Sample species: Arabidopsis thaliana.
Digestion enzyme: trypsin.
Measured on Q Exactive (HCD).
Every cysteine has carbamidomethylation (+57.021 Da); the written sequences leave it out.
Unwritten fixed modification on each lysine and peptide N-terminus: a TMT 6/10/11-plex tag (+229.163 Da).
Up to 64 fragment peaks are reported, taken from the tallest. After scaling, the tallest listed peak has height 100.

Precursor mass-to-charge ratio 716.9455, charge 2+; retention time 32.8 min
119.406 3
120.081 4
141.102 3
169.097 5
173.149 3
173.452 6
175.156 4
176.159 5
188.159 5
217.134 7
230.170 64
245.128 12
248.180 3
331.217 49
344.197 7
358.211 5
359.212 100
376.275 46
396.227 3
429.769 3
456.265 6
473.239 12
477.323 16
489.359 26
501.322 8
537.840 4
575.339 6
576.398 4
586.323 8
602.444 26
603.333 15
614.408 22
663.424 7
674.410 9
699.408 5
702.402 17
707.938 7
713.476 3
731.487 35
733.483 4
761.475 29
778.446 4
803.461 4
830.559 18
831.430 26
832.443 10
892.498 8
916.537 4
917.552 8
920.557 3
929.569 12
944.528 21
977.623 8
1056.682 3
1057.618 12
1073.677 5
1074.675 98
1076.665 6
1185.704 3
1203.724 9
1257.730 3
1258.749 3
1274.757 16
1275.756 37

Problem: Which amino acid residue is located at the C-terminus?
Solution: K, that is, lysine.

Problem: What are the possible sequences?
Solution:
#1 EPFVELLK (prob. 99%)

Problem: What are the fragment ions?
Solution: Imm-F at 120.081 | internal PF-CO at 217.134 | tag ion at 230.170 | internal PF at 245.128 | a1 at 331.217 | internal PFV at 344.197 | b1 at 359.212 | y1 at 376.275 | b2 at 456.265 | internal PFVE at 473.239 | y2 at 489.359 | y7++ at 537.840 | a3 at 575.339 | internal PFVEL at 586.323 | y3 at 602.444 | b3 at 603.333 | a4 at 674.410 | internal PFVELL at 699.408 | b4 at 702.402 | prec-H2O++ at 707.938 | y4-H2O at 713.476 | y4 at 731.487 | y5 at 830.559 | a6 at 916.537 | b6 at 944.528 | y6 at 977.623 | b7 at 1057.618 | y7 at 1074.675

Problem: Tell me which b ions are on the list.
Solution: b1, b2, b3, b4, b6 and b7.

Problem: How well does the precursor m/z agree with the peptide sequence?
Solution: The m/z calculates to 716.9444, so the error is +1.5 ppm.